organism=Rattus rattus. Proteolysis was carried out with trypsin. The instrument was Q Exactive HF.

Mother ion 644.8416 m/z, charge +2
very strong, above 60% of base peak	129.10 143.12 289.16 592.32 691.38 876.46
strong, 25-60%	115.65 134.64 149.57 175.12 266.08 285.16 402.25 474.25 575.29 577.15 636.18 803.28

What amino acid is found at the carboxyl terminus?
Arginine, R.

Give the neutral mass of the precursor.
M = (m/z − 1.00728) × 2 = 1287.669 Da.

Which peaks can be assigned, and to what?
| m/z | ion |
|---|---|
| 143.12 | a2 |
| 175.12 | y1 |
| 285.16 | b3 |
| 289.16 | y3 |
| 402.25 | y4 |
| 575.29 | y5-17 |
| 592.32 | y5 |
| 691.38 | y6 |
| 876.46 | y8 |

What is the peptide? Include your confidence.
GINQGQVW[+3.9949]IGGR
Chance of being right: 90%

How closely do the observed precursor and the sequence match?
The error is +0.2 ppm, given a calculated m/z of 644.8415.